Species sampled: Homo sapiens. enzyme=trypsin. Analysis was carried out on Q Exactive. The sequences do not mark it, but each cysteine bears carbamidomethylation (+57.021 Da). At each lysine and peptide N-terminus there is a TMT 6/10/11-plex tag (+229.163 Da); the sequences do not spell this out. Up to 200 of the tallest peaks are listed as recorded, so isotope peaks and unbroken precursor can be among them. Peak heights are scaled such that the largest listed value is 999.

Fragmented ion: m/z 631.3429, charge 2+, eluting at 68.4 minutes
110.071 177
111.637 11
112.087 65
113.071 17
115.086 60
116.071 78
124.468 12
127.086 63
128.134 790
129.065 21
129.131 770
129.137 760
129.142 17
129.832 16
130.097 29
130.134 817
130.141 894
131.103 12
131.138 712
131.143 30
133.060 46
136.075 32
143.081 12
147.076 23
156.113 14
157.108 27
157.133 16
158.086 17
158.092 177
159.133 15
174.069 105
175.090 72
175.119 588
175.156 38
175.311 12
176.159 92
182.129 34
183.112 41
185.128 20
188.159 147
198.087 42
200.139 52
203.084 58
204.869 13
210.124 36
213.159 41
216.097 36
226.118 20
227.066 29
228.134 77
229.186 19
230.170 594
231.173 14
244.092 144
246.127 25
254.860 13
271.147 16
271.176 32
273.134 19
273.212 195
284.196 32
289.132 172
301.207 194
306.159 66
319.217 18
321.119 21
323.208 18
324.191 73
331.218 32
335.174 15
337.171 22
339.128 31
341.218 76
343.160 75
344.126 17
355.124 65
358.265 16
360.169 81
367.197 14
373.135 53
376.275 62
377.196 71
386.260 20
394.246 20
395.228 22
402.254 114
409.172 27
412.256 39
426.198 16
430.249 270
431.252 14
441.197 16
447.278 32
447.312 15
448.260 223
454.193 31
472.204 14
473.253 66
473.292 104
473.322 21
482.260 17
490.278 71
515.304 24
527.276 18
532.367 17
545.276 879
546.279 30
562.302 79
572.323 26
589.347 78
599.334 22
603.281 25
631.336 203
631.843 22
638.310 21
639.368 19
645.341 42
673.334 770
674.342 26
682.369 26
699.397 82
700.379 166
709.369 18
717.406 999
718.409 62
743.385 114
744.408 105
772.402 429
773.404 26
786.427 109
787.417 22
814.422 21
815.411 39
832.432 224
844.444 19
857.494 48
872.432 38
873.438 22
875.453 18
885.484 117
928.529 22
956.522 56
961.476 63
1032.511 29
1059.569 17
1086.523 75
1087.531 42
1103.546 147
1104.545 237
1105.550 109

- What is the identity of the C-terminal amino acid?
  Residue: arginine (R).

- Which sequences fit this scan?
  AEN(+0.98)QVLAMR
Confidence: 0.99
Not ruled out: n/a

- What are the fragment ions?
  175.119 = y(1); 306.159 = y(2); 377.196 = y(3); 490.278 = y(4); 589.347 = y(5); 717.406 = y(6); 832.432 = y(7); 961.476 = y(8); 301.207 = b(1); 430.249 = b(2); 545.276 = b(3); 673.334 = b(4); 772.402 = b(5); 885.484 = b(6); 956.522 = b(7); 157.108 = y(1)-H2O; 158.092 = y(1)-NH3; 289.132 = y(2)-NH3; 360.169 = y(3)-NH3; 473.253 = y(4)-NH3; 572.323 = y(5)-NH3; 700.379 = y(6)-NH3; 815.411 = y(7)-NH3; 273.212 = a(1); 402.254 = a(2); 645.341 = a(4); 744.408 = a(5); 857.494 = a(6); 928.529 = a(7); 157.133 = LA-CO internal; 175.090 = AM-CO internal; 185.128 = LA internal; 200.139 = QV-CO internal; 203.084 = AM internal; 213.159 = VL internal; 216.097 = N(+0.98)Q-CO internal; 228.134 = QV internal; 244.092 = N(+0.98)Q internal; 284.196 = VLA internal; 341.218 = QVL internal; 343.160 = N(+0.98)QV internal; 355.124 = EN(+0.98)Q-H2O internal; 373.135 = EN(+0.98)Q internal; 412.256 = QVLA internal; 472.204 = EN(+0.98)QV internal; 112.087 = imm(R-NH3); 230.170 = intact tag; 128.134 = reporter ion; 129.131 = reporter ion; 129.137 = reporter ion; 129.142 = reporter ion; 130.134 = reporter ion; 130.141 = reporter ion; 131.138 = reporter ion; 131.143 = reporter ion; 231.173 = intact tag M+1; 431.252 = b(2) M+1; 546.279 = b(3) M+1; 674.342 = b(4) M+1; 718.409 = y(6) M+1; 773.404 = b(5) M+1

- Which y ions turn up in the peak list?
  y1, y2, y3, y4, y5, y6, y7 and y8.

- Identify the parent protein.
  B-cell receptor-associated protein 31 (BCAP31, P51572), residues 205 to 213.